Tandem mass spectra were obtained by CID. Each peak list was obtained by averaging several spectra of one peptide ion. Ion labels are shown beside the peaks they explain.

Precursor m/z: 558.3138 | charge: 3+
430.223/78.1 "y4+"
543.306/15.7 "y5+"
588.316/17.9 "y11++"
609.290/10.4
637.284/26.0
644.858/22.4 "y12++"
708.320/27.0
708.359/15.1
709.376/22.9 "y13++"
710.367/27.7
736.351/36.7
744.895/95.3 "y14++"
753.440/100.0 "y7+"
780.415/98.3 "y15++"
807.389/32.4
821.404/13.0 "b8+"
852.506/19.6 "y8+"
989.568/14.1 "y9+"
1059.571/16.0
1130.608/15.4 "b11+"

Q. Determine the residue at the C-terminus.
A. Residue: lysine (K).

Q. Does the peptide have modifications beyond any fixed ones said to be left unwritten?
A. Nope.

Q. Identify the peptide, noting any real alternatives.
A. IAAELGEHVPLLPEGK [confident]

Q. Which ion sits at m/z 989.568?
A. What appears at m/z 989.568 is y9+, namely the last 9 residues (HVPLLPEGK), charge 1+.

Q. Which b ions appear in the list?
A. b8 and b11.

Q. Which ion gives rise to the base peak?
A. The signal at m/z 753.440 is annotated y7+: the last 7 residues (PLLPEGK), charge 1+.

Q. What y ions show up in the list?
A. y4, y5, y7, y8, y9, y11, y12, y13, y14 and y15.